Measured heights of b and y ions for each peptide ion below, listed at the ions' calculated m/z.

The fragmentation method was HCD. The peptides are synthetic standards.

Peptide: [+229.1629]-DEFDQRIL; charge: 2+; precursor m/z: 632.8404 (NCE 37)
[132.102 30] [y1]
[245.186 50] [y2]
[345.197 160] [b1]
[401.287 30] [y3]
[474.240 220] [b2]
[510.751 260] [b6^2+]
[529.346 1000] [y4]
[621.308 160] [b3]
[736.335 940] [b4]
[791.441 40] [y6]
[864.394 70] [b5]
[920.484 80] [y7]

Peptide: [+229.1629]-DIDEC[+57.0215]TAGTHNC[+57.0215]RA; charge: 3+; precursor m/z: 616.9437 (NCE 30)
[246.156 50] [y2]
[329.148 590] [y5^2+]
[345.197 80] [b1]
[379.672 270] [y6^2+]
[406.187 170] [y3]
[408.182 600] [y7^2+]
[443.701 450] [y8^2+]
[458.281 140] [b2]
[494.225 270] [y9^2+]
[520.230 620] [y4]
[573.308 800] [b3]
[638.761 190] [y11^2+]
[657.289 660] [y5]
[665.301 160] [b10^2+]
[696.275 30] [y12^2+]
[702.351 720] [b4]
[722.322 100] [b11^2+]
[752.817 60] [y13^2+]
[758.336 250] [y6]
[802.338 40] [b12^2+]
[815.358 1000] [y7]
[862.381 300] [b5]
[886.395 490] [y8]
[963.429 200] [b6]
[987.443 230] [y9]
[1034.466 140] [b7]
[1091.488 120] [b8]
[1147.473 30] [y10]
[1192.535 90] [b9]

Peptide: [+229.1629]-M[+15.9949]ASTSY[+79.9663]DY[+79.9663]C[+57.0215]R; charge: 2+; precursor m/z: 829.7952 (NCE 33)
[175.119 740] [y1]
[335.150 180] [y2]
[377.206 380] [b1]
[578.179 1000] [y3]
[636.322 180] [b4]
[693.206 190] [y4]
[1023.268 290] [y6]
[1081.411 310] [b7]
[1124.316 270] [y7]
[1211.348 220] [y8]
[1282.385 410] [y9]

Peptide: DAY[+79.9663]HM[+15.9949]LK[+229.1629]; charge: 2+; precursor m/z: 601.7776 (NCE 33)
[187.071 70] [b2]
[376.276 910] [y1]
[387.231 770] [y4^2+]
[430.101 140] [b3]
[489.360 1000] [y2]
[508.746 360] [y5^2+]
[544.264 420] [y6^2+]
[567.160 580] [b4]
[636.395 460] [y3]
[714.195 210] [b5]
[773.454 140] [y4]
[827.279 60] [b6]

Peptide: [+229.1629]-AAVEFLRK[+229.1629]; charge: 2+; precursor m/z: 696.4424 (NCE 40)
[301.207 580] [b1]
[372.244 640] [b2]
[376.276 1000] [y1]
[396.768 90] [y4^2+]
[471.313 380] [b3]
[508.808 70] [b7^2+]
[532.377 60] [y2]
[600.355 580] [b4]
[645.461 40] [y3]
[747.424 440] [b5]
[792.529 280] [y4]
[860.508 250] [b6]
[921.572 150] [y5]
[1016.609 170] [b7]
[1020.640 160] [y6]
[1091.677 290] [y7]

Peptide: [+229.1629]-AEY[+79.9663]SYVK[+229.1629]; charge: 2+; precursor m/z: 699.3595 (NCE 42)
[301.207 350] [b1]
[376.276 1000] [y1]
[430.250 430] [b2]
[475.344 290] [y2]
[638.407 110] [y3]
[673.280 230] [b3]
[725.440 170] [y4]
[760.312 220] [b4]
[923.375 230] [b5]
[1022.443 160] [b6]

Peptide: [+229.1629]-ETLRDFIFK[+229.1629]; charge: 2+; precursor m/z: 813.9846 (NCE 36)
[359.213 300] [b1]
[376.276 840] [y1]
[392.252 20] [y4^2+]
[422.740 70] [b5^2+]
[460.260 190] [b2]
[496.274 40] [b6^2+]
[523.344 580] [y2]
[527.816 50] [y6^2+]
[552.816 30] [b7^2+]
[573.345 150] [b3]
[634.882 840] [y8^2+]
[636.428 210] [y3]
[729.446 270] [b4]
[783.497 1000] [y4]
[844.473 790] [b5]
[898.524 440] [y5]
[991.541 90] [b6]
[1054.625 50] [y6]
[1104.625 180] [b7]
[1167.709 40] [y7]
[1251.693 330] [b8]
[1268.756 180] [y8]

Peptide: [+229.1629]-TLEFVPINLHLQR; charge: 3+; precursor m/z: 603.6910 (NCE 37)
[175.119 90] [y1]
[277.164 80] [y4^2+]
[303.178 70] [y2]
[331.218 70] [b1]
[333.706 20] [y5^2+]
[390.727 50] [y6^2+]
[416.262 130] [y3]
[444.302 120] [b2]
[447.269 40] [y7^2+]
[495.796 150] [y8^2+]
[553.320 260] [y4]
[573.345 940] [b3]
[666.405 140] [y5]
[720.413 1000] [b4]
[780.448 420] [y6]
[819.481 440] [b5]
[893.532 120] [y7]
[990.584 480] [y8]
[1029.618 10] [b7]
[1143.661 10] [b8]

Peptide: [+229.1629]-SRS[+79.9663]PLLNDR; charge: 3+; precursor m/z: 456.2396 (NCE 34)
[175.119 580] [y1]
[237.155 480] [b2^2+]
[290.146 30] [y2]
[317.202 100] [b1]
[320.654 1000] [b3^2+]
[364.208 80] [y6^2+]
[404.189 180] [y3]
[425.723 70] [b5^2+]
[473.303 20] [b2]
[482.265 40] [b6^2+]
[517.273 350] [y4]
[539.286 60] [b7^2+]
[596.800 70] [b8^2+]
[630.357 90] [y5]
[727.410 810] [y6]

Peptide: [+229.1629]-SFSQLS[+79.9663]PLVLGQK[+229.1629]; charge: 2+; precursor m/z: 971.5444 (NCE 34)
[317.202 320] [b1]
[376.276 690] [y1]
[464.271 300] [b2]
[504.334 170] [y2]
[551.303 290] [b3]
[561.356 740] [y3]
[674.440 750] [y4]
[679.361 510] [b4]
[773.508 290] [y5]
[792.445 270] [b5]
[983.645 1000] [y7]
[1150.643 60] [y8]

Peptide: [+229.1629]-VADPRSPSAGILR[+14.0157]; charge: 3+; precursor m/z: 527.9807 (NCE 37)
[189.135 60] [y1]
[329.239 30] [b1]
[400.276 40] [b2]
[485.793 10] [y9^2+]
[515.303 610] [b3]
[534.320 1000] [y10^2+]
[727.446 40] [y7]
[814.478 50] [y8]

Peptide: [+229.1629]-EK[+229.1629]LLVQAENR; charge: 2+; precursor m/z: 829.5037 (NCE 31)
[175.119 350] [y1]
[289.162 1000] [y2]
[359.213 140] [b1]
[418.204 60] [y3]
[489.242 90] [y4]
[521.357 70] [b5^2+]
[585.387 130] [b6^2+]
[617.300 160] [y5]
[620.905 110] [b7^2+]
[650.401 510] [y9^2+]
[685.426 180] [b8^2+]
[716.471 140] [b2]
[742.448 230] [b9^2+]
[942.639 160] [b4]
[1041.707 310] [b5]
[1169.766 180] [b6]
[1240.803 110] [b7]
[1299.795 150] [y9]
[1369.846 590] [b8]
[1483.888 290] [b9]

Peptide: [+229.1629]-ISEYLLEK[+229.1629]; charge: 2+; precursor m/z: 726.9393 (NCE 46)
[343.254 540] [b1]
[376.276 420] [y1]
[430.286 410] [b2]
[505.318 240] [y2]
[559.329 1000] [b3]
[618.402 180] [y3]
[722.392 600] [b4]
[731.486 90] [y4]
[835.476 210] [b5]
[894.550 30] [y5]
[948.560 40] [b6]
[1077.603 10] [b7]
[1110.624 20] [y7]